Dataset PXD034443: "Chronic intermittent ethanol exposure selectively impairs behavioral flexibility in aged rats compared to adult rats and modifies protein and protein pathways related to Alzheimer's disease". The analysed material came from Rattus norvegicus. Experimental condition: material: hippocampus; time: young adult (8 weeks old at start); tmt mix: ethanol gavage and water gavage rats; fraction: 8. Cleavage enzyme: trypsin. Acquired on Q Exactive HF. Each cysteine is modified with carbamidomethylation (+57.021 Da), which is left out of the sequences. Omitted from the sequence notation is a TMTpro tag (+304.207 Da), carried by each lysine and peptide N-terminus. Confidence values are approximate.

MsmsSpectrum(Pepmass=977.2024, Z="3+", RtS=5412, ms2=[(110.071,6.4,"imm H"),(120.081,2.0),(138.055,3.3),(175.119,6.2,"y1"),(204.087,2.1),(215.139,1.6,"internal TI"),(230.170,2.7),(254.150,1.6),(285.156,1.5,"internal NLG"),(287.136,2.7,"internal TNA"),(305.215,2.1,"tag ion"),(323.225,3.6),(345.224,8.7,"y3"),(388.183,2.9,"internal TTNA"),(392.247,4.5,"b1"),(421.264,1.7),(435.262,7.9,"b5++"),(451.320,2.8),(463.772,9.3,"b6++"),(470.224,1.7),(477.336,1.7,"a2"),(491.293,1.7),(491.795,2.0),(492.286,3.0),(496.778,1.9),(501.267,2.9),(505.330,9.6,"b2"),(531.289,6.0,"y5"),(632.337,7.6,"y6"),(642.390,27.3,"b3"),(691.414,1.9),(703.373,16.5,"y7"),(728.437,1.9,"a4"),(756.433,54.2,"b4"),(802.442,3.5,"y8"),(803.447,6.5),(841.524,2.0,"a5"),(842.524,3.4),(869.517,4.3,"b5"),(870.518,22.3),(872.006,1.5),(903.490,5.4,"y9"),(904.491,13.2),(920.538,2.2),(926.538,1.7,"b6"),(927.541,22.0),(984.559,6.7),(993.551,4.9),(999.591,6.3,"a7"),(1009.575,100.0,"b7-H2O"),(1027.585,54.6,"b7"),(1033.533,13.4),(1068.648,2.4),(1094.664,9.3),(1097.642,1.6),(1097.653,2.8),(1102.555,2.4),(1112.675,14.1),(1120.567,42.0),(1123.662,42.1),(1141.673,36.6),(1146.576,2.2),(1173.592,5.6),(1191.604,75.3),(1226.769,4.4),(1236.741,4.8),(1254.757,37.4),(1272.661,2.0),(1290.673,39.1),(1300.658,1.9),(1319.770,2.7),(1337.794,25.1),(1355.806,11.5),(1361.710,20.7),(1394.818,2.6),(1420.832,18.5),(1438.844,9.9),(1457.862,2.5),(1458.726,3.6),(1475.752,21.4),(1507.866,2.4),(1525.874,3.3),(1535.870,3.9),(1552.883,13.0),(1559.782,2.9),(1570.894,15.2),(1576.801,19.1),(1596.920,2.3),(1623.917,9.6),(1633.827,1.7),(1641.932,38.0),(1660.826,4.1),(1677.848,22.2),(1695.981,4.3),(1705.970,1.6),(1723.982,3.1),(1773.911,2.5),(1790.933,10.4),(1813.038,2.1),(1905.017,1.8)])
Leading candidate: SIHNLGTILTTNAVASETVATGEGLR
Estimated confidence: 99%
Formula: C119[13C]7H214N34[15N]2O43 | Calculated monoisotopic mass: 2928.5841 Da | Explained intensity: 33% | Cleavages seen: 14 of 25 | Organism: Rattus norvegicus | Order taken from the database: I8-E17, G22-E23, G24-L25